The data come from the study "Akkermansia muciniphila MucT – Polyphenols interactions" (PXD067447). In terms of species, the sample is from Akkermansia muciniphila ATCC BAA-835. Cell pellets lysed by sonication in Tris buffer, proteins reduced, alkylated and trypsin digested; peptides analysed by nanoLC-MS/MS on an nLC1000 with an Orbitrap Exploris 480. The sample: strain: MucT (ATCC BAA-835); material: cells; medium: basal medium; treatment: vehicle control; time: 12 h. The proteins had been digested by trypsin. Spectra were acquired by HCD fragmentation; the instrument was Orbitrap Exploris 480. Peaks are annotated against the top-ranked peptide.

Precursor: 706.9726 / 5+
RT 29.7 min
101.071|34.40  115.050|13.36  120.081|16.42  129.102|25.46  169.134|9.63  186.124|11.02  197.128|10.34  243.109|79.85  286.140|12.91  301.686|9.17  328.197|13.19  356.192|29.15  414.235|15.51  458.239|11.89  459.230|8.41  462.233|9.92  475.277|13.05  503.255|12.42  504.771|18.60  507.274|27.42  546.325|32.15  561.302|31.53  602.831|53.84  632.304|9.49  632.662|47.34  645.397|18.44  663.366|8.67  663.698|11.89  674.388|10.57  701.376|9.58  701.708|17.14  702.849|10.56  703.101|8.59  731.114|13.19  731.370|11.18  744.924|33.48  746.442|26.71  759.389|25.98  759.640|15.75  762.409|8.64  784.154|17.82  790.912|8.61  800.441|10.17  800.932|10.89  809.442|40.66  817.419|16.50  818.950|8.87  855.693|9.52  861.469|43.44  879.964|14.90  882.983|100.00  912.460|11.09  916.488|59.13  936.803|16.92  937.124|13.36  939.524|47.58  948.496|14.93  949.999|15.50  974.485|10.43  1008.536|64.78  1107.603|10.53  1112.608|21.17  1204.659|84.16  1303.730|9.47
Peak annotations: 301.686 is y5 2+ | 286.140 is b3 | 1303.730 is b13 | 790.912 is b15 2+ | 101.071 is imm(Q) | 120.081 is imm(F)
Assignment: LGDIVLIAGKGHENYQELSTGRIDFSDAKEVR - toss-up
Measured neutral mass: 3529.827 Da